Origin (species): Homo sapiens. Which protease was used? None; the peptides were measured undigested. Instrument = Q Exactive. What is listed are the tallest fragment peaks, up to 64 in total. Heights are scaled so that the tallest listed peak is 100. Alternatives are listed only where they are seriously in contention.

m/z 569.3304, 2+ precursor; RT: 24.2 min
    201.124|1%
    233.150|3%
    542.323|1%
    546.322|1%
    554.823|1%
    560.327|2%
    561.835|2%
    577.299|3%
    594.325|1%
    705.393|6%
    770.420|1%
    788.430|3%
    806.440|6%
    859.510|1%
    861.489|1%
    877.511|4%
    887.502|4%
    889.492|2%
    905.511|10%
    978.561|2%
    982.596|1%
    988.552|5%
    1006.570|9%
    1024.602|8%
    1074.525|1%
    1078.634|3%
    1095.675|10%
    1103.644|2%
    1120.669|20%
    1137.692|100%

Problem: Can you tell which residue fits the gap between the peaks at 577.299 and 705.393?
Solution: Gap of 128.094 observed, consistent with residue mass 128.095 for lysine (K).

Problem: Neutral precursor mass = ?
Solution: Multiplying (m/z − 1.00728) by 2 gives a neutral mass of 1136.646 Da.

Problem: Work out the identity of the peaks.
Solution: 233.150 is y2; 577.299 is b4; 705.393 is b5; 806.440 is b6; 905.511 is b7; 788.430 is b6-H2O; 887.502 is b7-H2O; 988.552 is b8-H2O; 877.511 is a7; 560.327 is p-H2O++

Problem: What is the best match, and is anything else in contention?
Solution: RPWHKTVTI
Conf.: 99%
Other possibilities: none

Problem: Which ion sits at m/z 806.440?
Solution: The peak at m/z 806.440 is the ion b6, which here means the first 6 residues (RPWHKT), charge 1+.

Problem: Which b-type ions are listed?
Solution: b4, b5, b6 and b7.

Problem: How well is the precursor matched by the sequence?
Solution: The deviation from the calculated m/z of 569.3300 is +0.7 ppm.